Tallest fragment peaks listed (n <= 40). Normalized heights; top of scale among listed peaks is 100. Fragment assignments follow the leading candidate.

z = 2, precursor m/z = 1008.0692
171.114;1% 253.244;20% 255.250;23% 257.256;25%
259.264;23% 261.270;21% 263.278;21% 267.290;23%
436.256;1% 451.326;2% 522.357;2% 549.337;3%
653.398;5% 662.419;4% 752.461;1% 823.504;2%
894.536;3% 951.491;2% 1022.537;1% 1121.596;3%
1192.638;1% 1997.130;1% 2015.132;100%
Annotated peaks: y1 451.326; y2 522.357; y3 653.398; y4 752.461; y5 823.504; y6 894.536; b1 436.256; b2 549.337; b3 662.419; b5 951.491; b6 1022.537; b7 1121.596; b8 1192.638; prec 2015.132
Putative peptide: (tmtpro)-MLLC(cam)EAVAAVMAK(tmtpro)
Confidence in the match: 0.90
Modifications: a TMTpro tag on the N-terminus, carbamidomethylation on C4 and a TMTpro tag on K13 | Elemental formula: C76[13C]14H157N17[15N]4O23S3 | Calculated mass: 2014.1274 Da | Bond coverage: 11 of 12 | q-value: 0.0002 | Order taken from the database: C4-E5

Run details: Organism of origin: Cricetulus griseus. Experimental condition: run type: fraction series; strain: CHO-K1 GS; material: cells; extract: tryptic peptides, high pH reversed-phase fraction; fraction: fraction 4. Digestion was done with trypsin. The instrument in this experiment was timsTOF Pro.